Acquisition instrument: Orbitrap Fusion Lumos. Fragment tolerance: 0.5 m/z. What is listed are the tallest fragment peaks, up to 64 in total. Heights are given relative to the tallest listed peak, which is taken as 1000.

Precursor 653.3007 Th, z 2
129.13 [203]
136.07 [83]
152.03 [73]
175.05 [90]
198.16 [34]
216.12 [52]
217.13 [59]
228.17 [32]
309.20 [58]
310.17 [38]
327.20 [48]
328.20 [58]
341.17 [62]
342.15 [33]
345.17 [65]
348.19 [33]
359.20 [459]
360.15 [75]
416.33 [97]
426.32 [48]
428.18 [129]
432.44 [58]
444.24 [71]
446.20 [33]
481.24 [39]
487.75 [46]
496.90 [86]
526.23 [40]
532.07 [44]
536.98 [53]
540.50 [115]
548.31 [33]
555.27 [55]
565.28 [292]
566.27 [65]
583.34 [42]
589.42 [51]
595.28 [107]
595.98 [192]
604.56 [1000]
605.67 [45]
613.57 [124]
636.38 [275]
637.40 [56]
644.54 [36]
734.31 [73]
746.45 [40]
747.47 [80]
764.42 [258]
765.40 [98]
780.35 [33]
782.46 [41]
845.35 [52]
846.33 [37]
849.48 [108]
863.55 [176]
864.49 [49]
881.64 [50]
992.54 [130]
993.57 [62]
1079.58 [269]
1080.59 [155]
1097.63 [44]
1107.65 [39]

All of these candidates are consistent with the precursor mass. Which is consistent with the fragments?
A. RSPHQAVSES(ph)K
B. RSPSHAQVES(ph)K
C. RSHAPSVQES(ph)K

RSPSHAQVES(ph)K, listed as B.

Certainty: firm, 99%
Peak identities:
- 129.13: a1 or y1-H2O
- 341.17: b3
- 345.17: y3-H3PO4
- 428.18: b4
- 444.24: y4-H3PO4
- 496.90: b9^2+
- 548.31: b5-NH3
- 565.28: b5
- 566.27: b5 iso1
- 604.56: precursor-H3PO4^2+
- 636.38: b6
- 637.40: b6 iso1
- 746.45: b7-H2O
- 747.47: b7-NH3
- 764.42: b7
- 765.40: b7 iso1
- 780.35: y7-H3PO4
- 863.55: b8
- 864.49: b8 iso1
- 992.54: b9
- 993.57: b9 iso1